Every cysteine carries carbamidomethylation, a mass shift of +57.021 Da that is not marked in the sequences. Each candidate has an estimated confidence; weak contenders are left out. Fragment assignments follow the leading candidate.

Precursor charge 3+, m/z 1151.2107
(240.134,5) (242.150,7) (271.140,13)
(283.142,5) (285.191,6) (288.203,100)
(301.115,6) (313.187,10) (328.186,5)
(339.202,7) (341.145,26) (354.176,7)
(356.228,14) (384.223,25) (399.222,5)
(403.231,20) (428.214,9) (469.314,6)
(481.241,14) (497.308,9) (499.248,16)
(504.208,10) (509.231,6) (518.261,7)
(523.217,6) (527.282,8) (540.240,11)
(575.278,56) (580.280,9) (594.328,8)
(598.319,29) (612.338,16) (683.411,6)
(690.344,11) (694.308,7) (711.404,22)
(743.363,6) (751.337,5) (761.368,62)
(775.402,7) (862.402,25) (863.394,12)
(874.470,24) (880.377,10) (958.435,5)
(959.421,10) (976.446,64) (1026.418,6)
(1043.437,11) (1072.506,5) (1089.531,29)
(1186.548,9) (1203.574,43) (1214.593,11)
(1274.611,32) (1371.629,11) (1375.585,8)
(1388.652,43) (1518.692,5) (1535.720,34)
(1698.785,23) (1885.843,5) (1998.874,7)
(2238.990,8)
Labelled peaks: 288.203 y2+ +IR; 403.231 y3+ +D; 518.261 y4+ +D; 575.278 y5+ +G; 862.402 y7+ +TW; 976.446 y8+ +N; 1089.531 y9+ +L; 1203.574 y10+ +N; 1274.611 y11+ +A; 1388.652 y12+ +N; 1535.720 y13+ +F; 1698.785 y14+ +Y; 242.150 b3+ +IAG; 313.187 b4+ +A; 384.223 b5+ +A; 497.308 b6+ +L; 612.338 b7+ +D; 711.404 b8+ +V; 874.470 b9+ +Y; 1214.593 b12+ +PNE; 958.435 y8-H2O+; 959.421 y8-NH3+; 1072.506 y9-NH3+; 1186.548 y10-NH3+; 1371.629 y12-NH3+; 1518.692 y13-NH3+; 594.328 b7-H2O+; 285.191 a4+; 356.228 a5+; 469.314 a6+; 683.411 a8+; 240.134 PAA internal; 271.140 AGAA internal; 301.115 NGE internal; 328.186 LDV internal; 341.145 PNE internal; 354.176 PAAN internal; 399.222 ALDV internal; 504.208 YPNE internal; 509.231 PNEPA internal; 540.240 PAANGE internal
Leading candidate: IAGAALDVYPNEPAANGEYFNANLNTWGDDIR, 99%
PTMs: none
Elemental formula: C153H223N41O51
Monoisotopic mass: 3450.6117 Da
Share of listed intensity explained: 74%
Cleavages seen: 20 of 31
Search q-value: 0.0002
Species: Verticillium dahliae

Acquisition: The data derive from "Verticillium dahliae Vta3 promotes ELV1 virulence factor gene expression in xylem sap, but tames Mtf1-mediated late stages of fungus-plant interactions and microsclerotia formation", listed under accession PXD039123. Source organism: Verticillium dahliae JR2. Experimental condition: strain: JR2; material: mycelium; medium: potato dextrose medium; time: 5 days growth; extract: GFP-Trap pull-down eluate. enzyme=trypsin. Mass spectrometer: Q Exactive HF. Multiply charged fragments may be listed at their singly charged m/z, since the data were charge-deconvoluted.